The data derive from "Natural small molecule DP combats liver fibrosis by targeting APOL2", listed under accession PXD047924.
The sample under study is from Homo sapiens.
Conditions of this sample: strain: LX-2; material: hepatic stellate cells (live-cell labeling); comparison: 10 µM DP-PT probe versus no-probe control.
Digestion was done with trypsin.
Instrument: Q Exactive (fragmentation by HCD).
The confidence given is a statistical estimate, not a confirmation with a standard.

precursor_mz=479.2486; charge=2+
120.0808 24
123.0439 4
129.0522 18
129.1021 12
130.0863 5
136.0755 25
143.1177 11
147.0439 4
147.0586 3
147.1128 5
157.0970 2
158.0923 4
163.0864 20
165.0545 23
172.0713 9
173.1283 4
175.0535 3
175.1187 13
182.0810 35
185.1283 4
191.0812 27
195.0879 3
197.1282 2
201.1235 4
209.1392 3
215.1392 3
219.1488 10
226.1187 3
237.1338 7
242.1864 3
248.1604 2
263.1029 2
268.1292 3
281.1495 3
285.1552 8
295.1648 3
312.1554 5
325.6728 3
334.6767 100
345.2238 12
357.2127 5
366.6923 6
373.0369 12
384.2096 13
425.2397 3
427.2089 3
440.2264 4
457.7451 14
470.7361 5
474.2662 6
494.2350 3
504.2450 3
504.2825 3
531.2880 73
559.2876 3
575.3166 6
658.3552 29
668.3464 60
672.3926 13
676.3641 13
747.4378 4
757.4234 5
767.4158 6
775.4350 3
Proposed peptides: {"(+43.01)-FVHGEGLR": "90%"}
Mods: carbamylation on the N-terminus; Formula: C42H64N14O12; Bond coverage: 6 of 7; Source protein: Translocator protein (TSPO, P30536); Residues: 25-32; Order taken from the database: G6-L7
Matched peaks: imm(F) = 120.0808 | y1-NH3 = 158.0923 | a1 = 163.0864 | y1 = 175.1187 | b1 = 191.0812 | int. HG = 195.0879 | int. VH-CO = 209.1392 | int. VH = 237.1338 | y6-H2O(2+) = 325.6728 | y6(2+) = 334.6767 | y3 = 345.2238 | y7(2+) = 384.2096 | b3 = 427.2089 | precursor-NH3(2+) = 470.7361 | y4 = 474.2662 | y5 = 531.2880 | y6 = 668.3464 | y7 = 767.4158